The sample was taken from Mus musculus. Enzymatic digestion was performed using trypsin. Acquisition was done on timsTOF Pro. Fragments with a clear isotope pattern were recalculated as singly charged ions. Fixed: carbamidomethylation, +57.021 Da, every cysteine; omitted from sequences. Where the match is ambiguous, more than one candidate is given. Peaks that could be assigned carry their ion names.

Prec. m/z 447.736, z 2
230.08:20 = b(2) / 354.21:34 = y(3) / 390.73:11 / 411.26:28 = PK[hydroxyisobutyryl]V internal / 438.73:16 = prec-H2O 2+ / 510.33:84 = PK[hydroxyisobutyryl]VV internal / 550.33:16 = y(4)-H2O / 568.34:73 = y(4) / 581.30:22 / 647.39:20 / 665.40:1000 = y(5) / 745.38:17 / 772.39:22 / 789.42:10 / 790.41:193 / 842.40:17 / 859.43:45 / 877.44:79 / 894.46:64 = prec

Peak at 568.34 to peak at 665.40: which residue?
Difference 97.06, in line with proline (P) (residue mass 97.05).

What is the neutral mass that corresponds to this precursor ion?
The expression (m/z − 1.00728) × 2 evaluates to 893.457 Da.

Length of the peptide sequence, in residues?
It contains 7 residues.

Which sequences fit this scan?
DNPK[hydroxyisobutyryl]VVH
Certainty: 0.90

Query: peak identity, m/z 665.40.
m/z 665.40 is due to y(5), that is, the last 5 residues (PKVVH), charge 1+.

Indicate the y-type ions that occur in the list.
y3, y4 and y5.

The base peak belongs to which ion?
For m/z 665.40, the assignment is y(5): the last 5 residues (PKVVH), charge 1+.

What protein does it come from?
CDGSH iron-sulfur domain-containing protein 1 (Cisd1, Q91WS0), residues 52 to 58.